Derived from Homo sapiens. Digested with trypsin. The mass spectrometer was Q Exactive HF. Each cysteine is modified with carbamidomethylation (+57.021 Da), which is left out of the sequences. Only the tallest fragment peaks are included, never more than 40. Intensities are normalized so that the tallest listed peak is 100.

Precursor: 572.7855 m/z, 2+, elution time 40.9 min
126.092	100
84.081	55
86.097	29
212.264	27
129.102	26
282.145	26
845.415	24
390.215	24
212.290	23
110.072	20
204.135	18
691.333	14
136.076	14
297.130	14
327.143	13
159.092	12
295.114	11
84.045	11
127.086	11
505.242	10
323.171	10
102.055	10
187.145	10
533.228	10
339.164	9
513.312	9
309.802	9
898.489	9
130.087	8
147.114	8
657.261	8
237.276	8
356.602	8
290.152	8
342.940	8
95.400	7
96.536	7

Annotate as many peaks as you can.
- y1 +K, 147.114
- y2 +G, 204.135
- y3 +W, 390.215
- y4 +D, 505.242
- y6 +SV, 691.333
- y8 +GP, 845.415
- y1-H2O, 129.102
- y1-NH3, 130.087
- b2-H2O, 282.145
- b3-H2O, 339.164
- a1, 102.055
- Imm-E-H2O, 84.045
- Imm-K-NH3, 84.081
- Imm-K(ac)-NH3, 126.092
- Imm-W, 159.092

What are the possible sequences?
EK(+42.01)GPSVDWGK 0.99

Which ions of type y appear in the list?
y1, y2, y3, y4, y6 and y8.

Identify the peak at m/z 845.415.
The peak at m/z 845.415 is y8: the last 8 residues (GPSVDWGK), charge 1+.

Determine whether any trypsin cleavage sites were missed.
No missed cleavages.